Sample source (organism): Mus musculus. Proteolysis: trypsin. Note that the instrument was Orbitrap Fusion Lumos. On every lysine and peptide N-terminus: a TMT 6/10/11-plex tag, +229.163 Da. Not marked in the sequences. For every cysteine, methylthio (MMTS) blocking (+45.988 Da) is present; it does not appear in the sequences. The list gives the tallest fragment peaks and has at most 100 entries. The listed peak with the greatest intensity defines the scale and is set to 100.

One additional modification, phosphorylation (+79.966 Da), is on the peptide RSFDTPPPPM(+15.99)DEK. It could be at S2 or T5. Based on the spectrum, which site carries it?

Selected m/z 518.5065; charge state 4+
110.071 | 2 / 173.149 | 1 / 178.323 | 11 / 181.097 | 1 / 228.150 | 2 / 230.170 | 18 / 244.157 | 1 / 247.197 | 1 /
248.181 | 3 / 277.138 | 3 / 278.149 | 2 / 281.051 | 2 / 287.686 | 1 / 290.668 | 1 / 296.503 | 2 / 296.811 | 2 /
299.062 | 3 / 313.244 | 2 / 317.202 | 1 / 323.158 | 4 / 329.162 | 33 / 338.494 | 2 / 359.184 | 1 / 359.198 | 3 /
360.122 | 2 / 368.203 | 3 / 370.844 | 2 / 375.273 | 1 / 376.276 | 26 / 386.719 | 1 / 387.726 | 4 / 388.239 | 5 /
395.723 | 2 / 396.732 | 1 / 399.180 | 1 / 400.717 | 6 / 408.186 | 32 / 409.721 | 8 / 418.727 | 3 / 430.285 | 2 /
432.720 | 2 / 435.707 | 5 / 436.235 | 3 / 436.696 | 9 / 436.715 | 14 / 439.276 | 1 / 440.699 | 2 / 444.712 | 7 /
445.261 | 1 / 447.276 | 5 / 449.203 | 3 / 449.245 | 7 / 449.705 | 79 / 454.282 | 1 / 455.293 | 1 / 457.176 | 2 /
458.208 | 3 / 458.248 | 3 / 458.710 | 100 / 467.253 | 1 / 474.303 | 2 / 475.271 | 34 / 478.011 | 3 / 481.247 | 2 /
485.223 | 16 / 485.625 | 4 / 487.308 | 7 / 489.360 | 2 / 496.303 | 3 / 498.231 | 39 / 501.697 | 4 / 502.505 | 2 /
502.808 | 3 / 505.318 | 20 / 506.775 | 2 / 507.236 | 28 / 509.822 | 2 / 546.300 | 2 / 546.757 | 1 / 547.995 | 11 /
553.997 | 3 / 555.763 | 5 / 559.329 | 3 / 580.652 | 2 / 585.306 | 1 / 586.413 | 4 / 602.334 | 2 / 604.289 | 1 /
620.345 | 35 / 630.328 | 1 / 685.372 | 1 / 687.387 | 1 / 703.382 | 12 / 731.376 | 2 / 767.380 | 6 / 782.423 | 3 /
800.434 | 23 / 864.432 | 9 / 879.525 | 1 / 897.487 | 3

It is on S2, making the peptide RS(+79.97)FDTPPPPM(+15.99)DEK. The evidence from b2^2+ at 277.138 and b4^2+ at 408.186 fits S2 and not T5.

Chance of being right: 95%
Assigned peaks: 458.710 -> b5^2+, 449.705 -> b5-H2O^2+, 498.231 -> b6-H2O^2+, 620.345 -> y3, 408.186 -> b4^2+, 507.236 -> b6^2+, 376.276 -> y1, 800.434 -> y5-CH4SO, 505.318 -> y2, 230.170 -> cleaved tag, 703.382 -> y4-CH4SO, 864.432 -> y5, 409.721 -> b5-H3PO4^2+, 487.308 -> y2-H2O, 449.245 -> y6-CH4SO^2+, 767.380 -> y4, 555.763 -> b7^2+, 277.138 -> b2^2+, 458.248 -> b6-H3PO4^2+, 359.198 -> b4-H3PO4^2+, 897.487 -> y6-CH4SO, 432.720 -> y5^2+, 228.150 -> b2-H3PO4^2+, 481.247 -> y6^2+, 602.334 -> y3-H2O, 360.122 -> internal-PM(+15.99)D, 502.505 -> precursor-CH4SO^4+, 457.176 -> internal-PPM(+15.99)D, 506.775 -> b7-H3PO4^2+, 244.157 -> y2-H2O^2+, 604.289 -> b8^2+, 546.757 -> b7-H2O^2+, 399.180 -> b4-H2O^2+, 455.293 -> b2-H3PO4